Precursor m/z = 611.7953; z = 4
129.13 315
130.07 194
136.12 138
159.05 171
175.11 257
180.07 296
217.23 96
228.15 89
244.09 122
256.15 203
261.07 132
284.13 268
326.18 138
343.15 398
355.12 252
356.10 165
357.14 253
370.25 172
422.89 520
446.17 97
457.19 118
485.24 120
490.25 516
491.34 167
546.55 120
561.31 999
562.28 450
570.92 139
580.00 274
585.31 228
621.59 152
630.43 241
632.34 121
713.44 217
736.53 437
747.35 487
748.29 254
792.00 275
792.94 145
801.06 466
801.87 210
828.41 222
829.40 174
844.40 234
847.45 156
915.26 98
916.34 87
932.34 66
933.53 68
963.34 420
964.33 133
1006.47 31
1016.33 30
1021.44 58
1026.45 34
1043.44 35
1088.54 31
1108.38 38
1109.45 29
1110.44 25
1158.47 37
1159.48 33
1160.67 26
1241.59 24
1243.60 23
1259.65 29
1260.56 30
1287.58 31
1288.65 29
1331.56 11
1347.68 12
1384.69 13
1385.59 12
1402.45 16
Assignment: RAAASQQDSKDTPDEPWAFPAR (secure)
Chemical formula: C105H158N32O36; Precursor error: +0.2 ppm; Intensity explained: 66%; Bond coverage: 17 of 21; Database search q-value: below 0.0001
Annotated peaks: a1+ 129.13 | imm(W) 159.05 | y1+ 175.11 | b2+ 228.15 | y3-NH3+ 326.18 | y3+ 343.15 | b7++ 357.14 | b4+ 370.25 | y7++ 422.89 | b5+ 457.19 | y4+ 490.25 | y4+ isotope 491.34 | y5+ 561.31 | y5+ isotope 562.28 | b11-H2O++ 570.92 | b11++ 580.00 | b6+ 585.31 | b12++ 630.43 | b7+ 713.44 | b14++ 736.53 | y6+ 747.35 | y6+ isotope 748.29 | b15-H2O++ 792.00 | b15++ 801.06 | b8+ 828.41 | y7+ 844.40 | b17-H2O++ 933.53 | b10-NH3+ 1026.45 | b10+ 1043.44 | y9+ 1088.54 | b11+ 1158.47 | b11+ isotope 1159.48 | b12-H2O+ 1241.59 | b12+ 1259.65

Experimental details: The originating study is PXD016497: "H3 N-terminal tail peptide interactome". Organism(s): Xenopus laevis. Sample details: material: egg extract; extract: biotinylated H3.3 N-terminal tail peptide pull-down, streptavidin beads. Enzyme used for proteolysis: trypsin. The measurements used Orbitrap Fusion as the mass spectrometer and HCD for fragmentation. Fragment m/z values are accurate only to about 0.5.